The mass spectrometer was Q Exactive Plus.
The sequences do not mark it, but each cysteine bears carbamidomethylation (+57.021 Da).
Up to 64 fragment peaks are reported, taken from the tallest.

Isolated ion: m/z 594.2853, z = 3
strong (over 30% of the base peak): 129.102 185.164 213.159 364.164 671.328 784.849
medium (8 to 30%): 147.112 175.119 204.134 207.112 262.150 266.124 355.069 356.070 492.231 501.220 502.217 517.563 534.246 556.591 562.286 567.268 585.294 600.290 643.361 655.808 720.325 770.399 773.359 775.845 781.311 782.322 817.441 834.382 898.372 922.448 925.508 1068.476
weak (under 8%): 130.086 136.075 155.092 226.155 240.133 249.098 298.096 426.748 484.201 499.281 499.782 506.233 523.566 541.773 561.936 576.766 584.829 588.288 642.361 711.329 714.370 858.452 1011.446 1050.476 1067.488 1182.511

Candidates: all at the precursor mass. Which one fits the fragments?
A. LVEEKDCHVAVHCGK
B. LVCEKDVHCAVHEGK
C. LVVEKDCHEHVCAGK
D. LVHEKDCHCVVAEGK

Answer A: LVEEKDCHVAVHCGK. The b and y ion matches total 18 for A, 6 for B, 6 for C and 6 for D.

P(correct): 0.99
Peaks accounted for: y1 = 147.112 | y2 = 204.134 | y3 = 364.164 | y4 = 501.220 | y5 = 600.290 | y6 = 671.328 | y7 = 770.399 | y9 = 1067.488 | y9++ = 534.246 | y10 = 1182.511 | y11++ = 655.808 | y12++ = 720.325 | y13++ = 784.849 | y13+++ = 523.566 | y14++ = 834.382 | y14+++ = 556.591 | b2 = 213.159 | b6 = 714.370 | b8 = 1011.446 | b8++ = 506.233 | y1-H2O = 129.102 | y1-NH3 = 130.086 | y4-NH3 = 484.201 | y12-H2O++ = 711.329 | y13-H2O++ = 775.845 | a2 = 185.164 | precursor-H2O+++ = 588.288 | internal CH = 298.096 | internal EEKD = 502.217